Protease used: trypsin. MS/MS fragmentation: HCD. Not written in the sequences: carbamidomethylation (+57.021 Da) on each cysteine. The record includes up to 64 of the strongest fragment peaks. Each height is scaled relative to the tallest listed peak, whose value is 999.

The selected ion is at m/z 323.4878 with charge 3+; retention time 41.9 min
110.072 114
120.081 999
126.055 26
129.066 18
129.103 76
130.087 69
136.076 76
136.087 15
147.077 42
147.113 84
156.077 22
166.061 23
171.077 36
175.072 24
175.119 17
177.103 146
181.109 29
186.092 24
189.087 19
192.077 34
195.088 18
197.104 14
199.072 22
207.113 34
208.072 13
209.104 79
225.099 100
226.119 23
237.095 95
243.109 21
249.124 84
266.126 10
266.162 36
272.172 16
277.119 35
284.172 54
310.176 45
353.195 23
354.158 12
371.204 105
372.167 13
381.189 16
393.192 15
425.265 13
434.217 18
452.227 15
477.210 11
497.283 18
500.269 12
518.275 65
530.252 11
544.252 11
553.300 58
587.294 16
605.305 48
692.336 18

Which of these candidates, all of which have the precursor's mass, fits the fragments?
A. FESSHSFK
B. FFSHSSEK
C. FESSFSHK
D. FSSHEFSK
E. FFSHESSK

FESSFSHK, labeled C.

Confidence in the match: 0.99
Fragment annotation:
y1: 147.113
y2: 284.172
y3: 371.204
y4: 518.275
y5: 605.305
y6: 692.336
b2: 277.119
y1-H2O: 129.103
y1-NH3: 130.087
y2-H2O: 266.162
y3-H2O: 353.195
y3-H2O(2+): 177.103
y5-H2O: 587.294
a2: 249.124
internal-SS-CO: 147.077
internal-SS: 175.072
internal-SH-CO: 197.104
internal-SH: 225.099
internal-FSH-H2O: 354.158
internal-FSH: 372.167
H immonium: 110.072
F immonium: 120.081